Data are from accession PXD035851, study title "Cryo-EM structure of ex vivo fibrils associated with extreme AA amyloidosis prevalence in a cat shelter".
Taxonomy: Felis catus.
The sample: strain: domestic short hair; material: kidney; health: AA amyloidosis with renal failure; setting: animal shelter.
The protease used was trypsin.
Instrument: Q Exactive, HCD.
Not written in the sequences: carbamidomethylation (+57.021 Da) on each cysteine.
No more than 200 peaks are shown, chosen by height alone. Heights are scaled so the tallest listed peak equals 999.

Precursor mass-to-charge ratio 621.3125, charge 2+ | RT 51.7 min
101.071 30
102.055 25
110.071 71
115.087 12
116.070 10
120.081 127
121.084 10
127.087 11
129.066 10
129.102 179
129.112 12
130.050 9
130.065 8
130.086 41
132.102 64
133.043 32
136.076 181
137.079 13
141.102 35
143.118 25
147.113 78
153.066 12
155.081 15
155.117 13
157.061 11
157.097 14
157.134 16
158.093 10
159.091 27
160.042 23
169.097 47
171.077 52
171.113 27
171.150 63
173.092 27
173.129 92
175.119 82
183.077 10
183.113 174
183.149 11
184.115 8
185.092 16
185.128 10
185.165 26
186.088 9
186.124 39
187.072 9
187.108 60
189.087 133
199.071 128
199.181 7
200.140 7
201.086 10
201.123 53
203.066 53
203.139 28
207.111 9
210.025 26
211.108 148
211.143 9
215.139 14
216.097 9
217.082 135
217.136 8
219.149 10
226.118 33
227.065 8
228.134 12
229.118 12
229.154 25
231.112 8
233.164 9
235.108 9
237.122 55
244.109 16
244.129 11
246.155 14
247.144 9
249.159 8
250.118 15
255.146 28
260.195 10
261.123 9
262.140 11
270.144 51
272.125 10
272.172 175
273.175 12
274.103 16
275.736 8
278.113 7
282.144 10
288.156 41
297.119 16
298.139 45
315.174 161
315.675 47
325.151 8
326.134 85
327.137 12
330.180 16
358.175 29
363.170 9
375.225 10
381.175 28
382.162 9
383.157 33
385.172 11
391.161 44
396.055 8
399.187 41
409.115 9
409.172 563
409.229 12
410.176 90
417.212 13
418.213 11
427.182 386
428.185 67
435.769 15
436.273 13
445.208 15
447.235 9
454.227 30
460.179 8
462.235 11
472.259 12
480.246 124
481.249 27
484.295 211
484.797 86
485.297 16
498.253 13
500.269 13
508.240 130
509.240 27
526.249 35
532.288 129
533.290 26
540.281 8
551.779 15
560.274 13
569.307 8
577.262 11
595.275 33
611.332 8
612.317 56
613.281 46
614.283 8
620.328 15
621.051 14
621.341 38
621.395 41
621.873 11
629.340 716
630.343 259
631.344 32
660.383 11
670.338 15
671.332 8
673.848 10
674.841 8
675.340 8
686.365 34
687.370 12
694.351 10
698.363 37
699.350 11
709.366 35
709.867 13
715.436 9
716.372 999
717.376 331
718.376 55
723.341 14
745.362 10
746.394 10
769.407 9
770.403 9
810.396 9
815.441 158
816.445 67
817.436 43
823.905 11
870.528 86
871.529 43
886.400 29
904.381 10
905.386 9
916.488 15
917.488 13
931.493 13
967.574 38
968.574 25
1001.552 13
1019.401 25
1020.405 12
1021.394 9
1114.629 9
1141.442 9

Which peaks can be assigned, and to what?
175.119,y1+ +R
272.172,y2+ +P
532.288,y4+ +PY
629.340,y5+ +P
315.174,y5++
716.372,y6+ +S
815.441,y7+ +V
916.488,y8+ +T
211.108,b2+ +[-17.0265]-QV
326.134,b3+ +D
427.182,b4+ +T
526.249,b5+ +V
613.281,b6+ +S
158.093,y1-NH3+
255.146,y2-NH3+
698.363,y6-H2O+
699.350,y6-NH3+
409.172,b4-H2O+
508.240,b5-H2O+
595.275,b6-H2O+
183.113,a2+
298.139,a3+
399.187,a4+
498.253,a5+
157.097,int. SP-CO
169.097,int. VS-H2O
173.129,int. TV-CO
185.092,int. SP
187.108,int. VS
189.087,int. DT-CO
199.071,int. DT-H2O
201.123,int. TV
217.082,int. DT
261.123,int. PY
270.144,int. TVS-H2O
282.144,int. SPP
288.156,int. TVS
358.175,int. PPY
445.208,int. SPPY
101.071,Imm-Q
129.112,Imm-R
136.076,Imm-Y
137.079,Imm-Y 13C
184.115,a2+ 13C
273.175,y2+ 13C
315.675,y5++ 13C
327.137,b3+ 13C
410.176,b4-H2O+ 13C
428.185,b4+ 13C
509.240,b5-H2O+ 13C
533.290,y4+ 13C
614.283,b6+ 13C
630.343,y5+ 13C
631.344,y5+ 13C2
717.376,y6+ 13C
718.376,y6+ 13C2
816.445,y7+ 13C
917.488,y8+ 13C

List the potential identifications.
[-17.0265]-QVDTVSPPYPR
Confidence in the match: 99%

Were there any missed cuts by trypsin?
Count: 0.

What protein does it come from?
SMB domain-containing protein (VTN, A0ABI8A335), residues 443 to 453.